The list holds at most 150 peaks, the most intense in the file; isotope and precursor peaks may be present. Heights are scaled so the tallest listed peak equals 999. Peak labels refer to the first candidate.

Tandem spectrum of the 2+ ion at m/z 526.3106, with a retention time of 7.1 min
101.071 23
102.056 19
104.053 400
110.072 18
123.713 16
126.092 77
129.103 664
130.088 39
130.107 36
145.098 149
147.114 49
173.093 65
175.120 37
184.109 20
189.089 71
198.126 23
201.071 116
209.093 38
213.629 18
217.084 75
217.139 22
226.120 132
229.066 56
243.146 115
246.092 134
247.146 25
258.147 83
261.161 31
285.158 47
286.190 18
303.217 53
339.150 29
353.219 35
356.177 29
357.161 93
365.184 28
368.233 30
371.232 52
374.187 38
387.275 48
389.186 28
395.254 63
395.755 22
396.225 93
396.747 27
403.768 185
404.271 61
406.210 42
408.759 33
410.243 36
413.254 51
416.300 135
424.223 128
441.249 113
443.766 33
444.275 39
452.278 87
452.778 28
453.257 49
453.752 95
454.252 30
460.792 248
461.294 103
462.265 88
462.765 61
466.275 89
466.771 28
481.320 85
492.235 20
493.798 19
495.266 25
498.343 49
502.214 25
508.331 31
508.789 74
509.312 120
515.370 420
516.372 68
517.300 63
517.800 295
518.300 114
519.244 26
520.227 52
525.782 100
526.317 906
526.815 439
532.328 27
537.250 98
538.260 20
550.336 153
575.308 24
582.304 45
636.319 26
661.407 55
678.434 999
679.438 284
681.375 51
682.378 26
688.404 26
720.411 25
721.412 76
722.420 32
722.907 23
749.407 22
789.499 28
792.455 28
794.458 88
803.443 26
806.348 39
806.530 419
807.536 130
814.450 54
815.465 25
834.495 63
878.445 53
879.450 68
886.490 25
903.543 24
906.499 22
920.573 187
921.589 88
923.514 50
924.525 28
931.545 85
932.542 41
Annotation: 678.434 [y5], 129.103 [y1-H2O], 515.370 [y4], 806.530 [y6], 104.053 [imm(M)], 517.800 [prec-NH3²⁺], 679.438 [y5 M+1], 460.792 [y7²⁺], 920.573 [y7], 403.768 [y6²⁺], 416.300 [y3], 246.092 [b2], 807.536 [y6 M+1], 243.146 [int. NK], 518.300 [prec-NH3²⁺ M+1], 461.294 [y7²⁺ M+1], 537.250 [b4], 357.161 [b3-NH3], 452.278 [y7-NH3²⁺], 721.412 [a6], 516.372 [y4 M+1], 395.254 [y6-NH3²⁺], 404.271 [y6²⁺ M+1], 229.066 [b2-NH3], 661.407 [y5-NH3], 303.217 [y2], 520.227 [b4-NH3], 498.343 [y4-NH3], 453.257 [b7²⁺], 147.114 [y1], 406.210 [int. NKY], 130.088 [y1-NH3], 374.187 [b3], 130.107 [y1-H2O M+1], 722.420 [a6 M+1], 356.177 [b3-H2O], 789.499 [y6-NH3], 452.778 [y7-NH3²⁺ M+1], 532.328 [int. YVIR], 519.244 [b4-H2O], 636.319 [b5], 903.543 [y7-NH3], 395.755 [y6-NH3²⁺ M+1], 749.407 [b6], 286.190 [y2-NH3]
ID: MNKYVIRK - 0.99
Precursor error: +5.5 ppm | Backbone bonds with an ion: 7 of 7 | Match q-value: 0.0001 | Organism: Acididesulfobacillus acetoxydans | Observed mass: 1050.607 Da | Order not shown by the fragments: none

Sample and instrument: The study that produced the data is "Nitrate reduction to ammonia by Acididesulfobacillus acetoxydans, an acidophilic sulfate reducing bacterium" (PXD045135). The sample comes from Acididesulfobacillus acetoxydans. Experimental condition: strain: DSM 29876; material: cells; medium: anoxic basal medium with glycerol and yeast extract; time: mid-exponential phase; treatment: sulfate as electron acceptor (20 mM sulfate). The protein sample was treated with trypsin for digestion. Mass spectrometer Orbitrap Exploris 480, fragmentation HCD.